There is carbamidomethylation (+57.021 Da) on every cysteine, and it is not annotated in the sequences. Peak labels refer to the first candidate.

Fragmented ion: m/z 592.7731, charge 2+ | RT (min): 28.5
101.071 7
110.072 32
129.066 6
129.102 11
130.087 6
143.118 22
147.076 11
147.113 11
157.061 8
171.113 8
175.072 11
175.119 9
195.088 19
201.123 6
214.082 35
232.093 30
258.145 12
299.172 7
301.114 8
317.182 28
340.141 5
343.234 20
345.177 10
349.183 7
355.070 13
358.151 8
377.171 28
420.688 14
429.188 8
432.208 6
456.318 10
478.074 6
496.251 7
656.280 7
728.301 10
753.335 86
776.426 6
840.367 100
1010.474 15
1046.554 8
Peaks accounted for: int GI-CO (143.118) | a2 (147.076) | b2-H2O (157.061) | int GI (171.113) | b2 (175.072) | y1 (175.119) | int IS (201.123) | b3-H2O (214.082) | b3 (232.093) | int SGI (258.145) | a4 (317.182) | b4 (345.177) | y3 (349.183) | y6^2+ (377.171) | y7^2+ (420.688) | b5 (432.208) | y4 (496.251) | y5 (656.280) | y6 (753.335) | y7 (840.367) | y9 (1010.474)
Match: SSGISPCFSSR, 99%
Modified residues: only the fixed ones | Calculated monoisotopic mass: 1183.5292 Da | Backbone bonds with an ion: 8 of 10 | Protein match: Transcriptional activator GLI3 (GLI3, P10071) | Position in protein: 864-874 | Organism: Homo sapiens | Residues whose order the peaks leave open: none

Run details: Origin (species): Homo sapiens. Sample conditions: strain: HEK293T; medium: DMEM with 10% fetal calf serum and 2 mM glutamine; method: Q Exactive, HCD, label-free. Proteolysis was carried out with trypsin. Precursor fragmentation: HCD.